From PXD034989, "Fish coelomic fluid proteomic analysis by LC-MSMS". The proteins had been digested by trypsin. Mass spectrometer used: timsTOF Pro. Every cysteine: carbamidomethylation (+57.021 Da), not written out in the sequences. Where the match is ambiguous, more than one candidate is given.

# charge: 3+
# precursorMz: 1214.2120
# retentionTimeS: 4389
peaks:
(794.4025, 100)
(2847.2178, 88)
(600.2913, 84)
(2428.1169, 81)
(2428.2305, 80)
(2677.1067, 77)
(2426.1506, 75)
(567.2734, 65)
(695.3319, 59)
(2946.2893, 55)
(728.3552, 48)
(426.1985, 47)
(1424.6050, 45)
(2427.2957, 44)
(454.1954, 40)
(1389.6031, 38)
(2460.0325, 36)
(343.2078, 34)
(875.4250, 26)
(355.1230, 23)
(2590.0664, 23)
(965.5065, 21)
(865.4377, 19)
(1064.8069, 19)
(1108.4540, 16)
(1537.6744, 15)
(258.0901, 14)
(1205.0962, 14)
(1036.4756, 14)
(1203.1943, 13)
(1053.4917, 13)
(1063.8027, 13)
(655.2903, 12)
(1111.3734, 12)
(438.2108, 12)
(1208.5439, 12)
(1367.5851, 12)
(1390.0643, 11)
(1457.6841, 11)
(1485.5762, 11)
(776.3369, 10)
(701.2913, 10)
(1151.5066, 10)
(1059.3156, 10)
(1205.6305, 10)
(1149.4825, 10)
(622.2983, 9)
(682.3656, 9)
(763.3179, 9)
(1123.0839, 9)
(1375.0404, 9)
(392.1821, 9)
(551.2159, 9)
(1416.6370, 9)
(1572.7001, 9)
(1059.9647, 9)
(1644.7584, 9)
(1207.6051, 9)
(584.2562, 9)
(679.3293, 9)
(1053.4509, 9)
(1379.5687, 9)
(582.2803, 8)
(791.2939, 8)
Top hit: [Gln->pyro-Glu]-QGADVLQVAVSECPQHSATQSVDTCNFQPCPAR (0.90)
Formula: C150H234N46O54S3
Precursor mass error: +0.0 ppm
Cleavages seen: 14 of 32
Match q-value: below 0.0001
Neutral mass: 3639.614 Da
Fragment ions: 343.2078 (y3) | 600.2913 (y5) | 728.3552 (y6) | 875.4250 (y7) | 438.2108 (y7++) | 1149.4825 (y9) | 776.3369 (y13++) | 2590.0664 (y22) | 2677.1067 (y23) | 2847.2178 (y25) | 2946.2893 (y26) | 1537.6744 (y27++) | 355.1230 (b4) | 454.1954 (b5) | 567.2734 (b6) | 695.3319 (b7) | 794.4025 (b8) | 865.4377 (b9) | 1379.5687 (y24-H2O++) | 1036.4756 (b20-H2O++) | 426.1985 (a5) | 1208.5439 (prec-NH3+++) | 258.0901 (int(CP))